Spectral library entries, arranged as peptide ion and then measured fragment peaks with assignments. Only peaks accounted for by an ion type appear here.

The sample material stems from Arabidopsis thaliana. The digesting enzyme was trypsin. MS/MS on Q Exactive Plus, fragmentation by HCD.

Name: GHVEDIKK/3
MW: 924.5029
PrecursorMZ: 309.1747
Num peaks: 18
102.055 7 E immonium
110.071 58 H immonium
129.102 93 y1-18
130.086 26 y1-17
147.113 32 y1
167.092 32 a2
194.649 38 y3^2
195.087 100 b2
209.139 8 HV-28 internal
237.133 10 HV internal
257.196 12 y2-18
258.179 9 y2-17
275.207 44 y2
276.145 7 b3-18
294.155 24 b3
423.198 7 b4
481.203 8 HVED internal
538.226 8 b5
Probability correct: 99%